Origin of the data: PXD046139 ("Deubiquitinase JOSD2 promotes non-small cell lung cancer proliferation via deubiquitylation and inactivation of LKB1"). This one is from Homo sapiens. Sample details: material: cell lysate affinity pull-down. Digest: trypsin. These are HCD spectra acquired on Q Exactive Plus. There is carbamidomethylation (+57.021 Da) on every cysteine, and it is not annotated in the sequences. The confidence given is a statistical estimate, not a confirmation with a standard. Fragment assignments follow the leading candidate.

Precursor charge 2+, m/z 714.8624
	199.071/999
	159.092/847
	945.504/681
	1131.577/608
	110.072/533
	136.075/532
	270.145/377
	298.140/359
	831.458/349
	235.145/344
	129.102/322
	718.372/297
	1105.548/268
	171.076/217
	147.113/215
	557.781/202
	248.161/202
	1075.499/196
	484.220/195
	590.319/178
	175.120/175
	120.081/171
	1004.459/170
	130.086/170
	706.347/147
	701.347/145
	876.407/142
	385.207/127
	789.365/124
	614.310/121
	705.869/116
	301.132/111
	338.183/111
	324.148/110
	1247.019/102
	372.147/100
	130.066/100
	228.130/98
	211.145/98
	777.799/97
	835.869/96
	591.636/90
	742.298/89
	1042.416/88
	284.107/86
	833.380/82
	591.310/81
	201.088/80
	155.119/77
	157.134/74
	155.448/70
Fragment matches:
y1 147.113
y2 248.161
y5 590.319
y6 718.372
y7 831.458
y8 945.504
y9 1131.577
b2 199.071
b3 298.140
b4 484.220
y1-H2O 129.102
y1-NH3 130.086
y6-NH3 701.347
y9-NH3(2+) 557.781
a2 171.076
a3 270.145
prec-NH3(2+) 706.347
int(WN) 301.132
imm W 159.092
Leading candidate: [Delta:H(2)C(2)]-DGVWNLQNEVTK
Reliability: high, 85%
Other contenders: another sequence or form [very low, 15%]
Modified residues: an acetaldehyde adduct on the N-terminus
Calculated monoisotopic mass: 1427.7045 Da
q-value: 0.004
Neutral mass: 1427.710 Da
Residues whose order the peaks leave open: D1-G2, N8-V10